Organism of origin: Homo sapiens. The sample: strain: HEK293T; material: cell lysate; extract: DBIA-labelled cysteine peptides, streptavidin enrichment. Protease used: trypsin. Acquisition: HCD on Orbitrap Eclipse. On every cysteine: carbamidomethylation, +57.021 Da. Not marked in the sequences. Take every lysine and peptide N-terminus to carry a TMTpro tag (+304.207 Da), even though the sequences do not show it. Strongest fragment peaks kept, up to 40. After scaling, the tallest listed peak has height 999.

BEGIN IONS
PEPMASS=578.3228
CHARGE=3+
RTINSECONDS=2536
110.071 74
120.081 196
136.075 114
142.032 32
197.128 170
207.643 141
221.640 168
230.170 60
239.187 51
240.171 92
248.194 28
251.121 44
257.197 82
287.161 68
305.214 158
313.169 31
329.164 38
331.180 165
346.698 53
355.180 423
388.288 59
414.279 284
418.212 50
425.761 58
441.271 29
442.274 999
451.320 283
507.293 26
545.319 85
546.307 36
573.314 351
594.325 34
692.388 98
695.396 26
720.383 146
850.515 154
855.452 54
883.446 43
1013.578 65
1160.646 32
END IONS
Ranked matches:
1) HMFVWGGYK (medium)
Neutral mass: 1731.947 Da
Peak assignments: 451.32: y1+ +K, 1013.58: y6+, 507.29: y6++, 1160.65: y7+ +F, 442.27: b1+ +H, 221.64: b1++, 573.31: b2+ +M, 287.16: b2++, 720.38: b3+ +F, 414.28: a1+, 545.32: a2+, 692.39: a3+, 110.07: imm H, 120.08: imm F, 136.08: imm Y, 305.21: intact tag